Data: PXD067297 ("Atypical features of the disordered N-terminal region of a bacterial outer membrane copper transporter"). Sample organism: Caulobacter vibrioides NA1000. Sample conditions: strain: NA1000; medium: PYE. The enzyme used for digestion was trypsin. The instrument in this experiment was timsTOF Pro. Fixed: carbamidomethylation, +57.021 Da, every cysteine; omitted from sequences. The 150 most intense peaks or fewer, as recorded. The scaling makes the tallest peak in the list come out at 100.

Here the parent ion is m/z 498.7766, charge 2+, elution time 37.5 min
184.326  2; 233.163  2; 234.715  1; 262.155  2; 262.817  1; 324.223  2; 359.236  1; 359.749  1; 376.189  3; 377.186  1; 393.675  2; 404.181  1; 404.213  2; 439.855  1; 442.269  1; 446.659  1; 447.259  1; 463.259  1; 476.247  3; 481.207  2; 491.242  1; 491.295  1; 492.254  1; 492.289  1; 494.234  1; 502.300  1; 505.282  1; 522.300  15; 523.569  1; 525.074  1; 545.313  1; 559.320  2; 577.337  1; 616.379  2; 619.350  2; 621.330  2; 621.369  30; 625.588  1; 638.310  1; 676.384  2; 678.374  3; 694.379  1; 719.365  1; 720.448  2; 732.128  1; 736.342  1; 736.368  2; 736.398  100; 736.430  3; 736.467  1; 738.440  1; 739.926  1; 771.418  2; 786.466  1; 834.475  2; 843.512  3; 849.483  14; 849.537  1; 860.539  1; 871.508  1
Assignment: FIDVYLAR (near certain)
Elemental formula: C48H73N11O12; Mass error: -5.4 ppm; Share of listed intensity explained: 71%; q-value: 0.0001; Neutral mass: 995.539 Da; Residues the ladder does not order: L6-R8
Matched peaks:
233.163 a2
359.236 y3
376.189 b3
447.259 int VYLA
505.282 y4-NH3
522.300 y4
621.369 y5
638.310 b5
719.365 y6-NH3
736.398 y6
849.483 y7